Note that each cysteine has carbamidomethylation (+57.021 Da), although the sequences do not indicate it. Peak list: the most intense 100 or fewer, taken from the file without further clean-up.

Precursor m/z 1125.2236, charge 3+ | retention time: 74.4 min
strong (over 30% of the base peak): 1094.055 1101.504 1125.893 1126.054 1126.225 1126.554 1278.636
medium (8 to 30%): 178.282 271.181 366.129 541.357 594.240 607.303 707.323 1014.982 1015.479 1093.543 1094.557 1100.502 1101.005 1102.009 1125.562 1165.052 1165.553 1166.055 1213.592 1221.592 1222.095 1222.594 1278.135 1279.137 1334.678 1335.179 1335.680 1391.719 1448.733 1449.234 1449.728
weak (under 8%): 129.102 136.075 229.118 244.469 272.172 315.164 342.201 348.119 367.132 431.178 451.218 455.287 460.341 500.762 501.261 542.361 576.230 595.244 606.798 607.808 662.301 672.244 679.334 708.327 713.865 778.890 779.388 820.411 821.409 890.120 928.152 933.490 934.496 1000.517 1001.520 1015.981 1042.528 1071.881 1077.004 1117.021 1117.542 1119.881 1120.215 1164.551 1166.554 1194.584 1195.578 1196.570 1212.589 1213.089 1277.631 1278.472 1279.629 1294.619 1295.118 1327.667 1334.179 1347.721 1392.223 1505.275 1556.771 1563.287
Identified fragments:
y2 +PR: 272.172
y4 +IR: 541.357
y4(2+): 271.181
y8: 1000.517
y8(2+): 500.762
y10 +PD: 1212.589
y10(2+): 606.798
y12(2+) +TI: 713.865
y19(2+): 1100.502
y20(2+) +K: 1164.551
y22(2+) +LL: 1277.631
y23(2+) +I: 1334.179
b3 +YSD: 366.129
b5 +ID: 594.240
b6 +I: 707.323
b7 +I: 820.411
b8 +L: 933.490
y10-18: 1194.584
y10-17: 1195.578
b3-18: 348.119
b5-18: 576.230
a6: 679.334
int. IDI: 342.201
int. SDID: 431.178
int. IDII: 455.287
int. PDSEQD: 672.244
immonium Y: 136.075
b3 isotope: 367.132
y8(2+) isotope: 501.261
y4 isotope: 542.361
b5 isotope: 595.244
b6 isotope: 708.327
b7 isotope: 821.409
b8 isotope: 934.496
y8 isotope: 1001.520
y19(2+) isotope: 1101.005
y19(2+) 2nd isotope: 1101.504
y19(2+) 3rd isotope: 1102.009
y10 isotope: 1213.592
Top hit: YSDIDIILLKGDVEEDETIPDSEQDIRPR - 90%
Mods: none
Formula: C145H233N37O55
Error: -2.5 ppm
Share of listed intensity explained: 24%
Cleavages seen: 12 of 28
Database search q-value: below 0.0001
Protein's organism: Homo sapiens

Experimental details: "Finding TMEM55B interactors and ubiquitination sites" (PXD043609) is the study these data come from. Sampled organism(s): Homo sapiens. Recorded for this sample: strain: U2OS; material: cells; genotype: overexpression of TMEM55B-GFP; extract: GFP immunoprecipitation, gel bands. Proteins were cut into peptides with trypsin. Spectra from Orbitrap Fusion Lumos, fragmentation method HCD.